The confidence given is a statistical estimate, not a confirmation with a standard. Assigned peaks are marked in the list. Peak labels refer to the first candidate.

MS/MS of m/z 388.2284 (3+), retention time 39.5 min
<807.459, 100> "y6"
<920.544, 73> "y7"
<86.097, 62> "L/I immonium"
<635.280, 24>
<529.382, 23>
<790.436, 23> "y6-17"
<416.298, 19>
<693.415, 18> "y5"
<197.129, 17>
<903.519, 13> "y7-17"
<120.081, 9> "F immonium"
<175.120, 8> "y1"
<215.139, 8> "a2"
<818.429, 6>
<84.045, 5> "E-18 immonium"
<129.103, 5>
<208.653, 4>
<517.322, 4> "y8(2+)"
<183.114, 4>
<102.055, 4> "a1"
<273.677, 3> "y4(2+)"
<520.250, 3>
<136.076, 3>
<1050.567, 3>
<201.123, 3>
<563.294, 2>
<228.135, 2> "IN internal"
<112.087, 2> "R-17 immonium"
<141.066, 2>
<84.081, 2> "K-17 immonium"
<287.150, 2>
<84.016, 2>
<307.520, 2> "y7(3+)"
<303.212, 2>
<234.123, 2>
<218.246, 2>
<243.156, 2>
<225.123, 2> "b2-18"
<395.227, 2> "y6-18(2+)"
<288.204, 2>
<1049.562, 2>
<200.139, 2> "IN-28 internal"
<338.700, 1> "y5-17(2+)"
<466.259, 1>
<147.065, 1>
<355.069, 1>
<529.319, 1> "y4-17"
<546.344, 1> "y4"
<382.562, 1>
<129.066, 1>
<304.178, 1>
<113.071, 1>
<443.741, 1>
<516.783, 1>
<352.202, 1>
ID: ELINFSKRR (prob. 99%)
Precursor error: +1.3 ppm | Explained intensity: 70% | Bond coverage: 6 of 8 | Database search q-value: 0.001 | Precursor neutral mass: 1161.663 Da

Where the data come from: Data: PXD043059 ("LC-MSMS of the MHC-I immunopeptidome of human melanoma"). Sample organism: Homo sapiens. Sample details: extract: MHC class I immunoprecipitated peptides. Protease treatment was omitted before the peptides were measured. Measurements were performed with orbitrap as the instrument.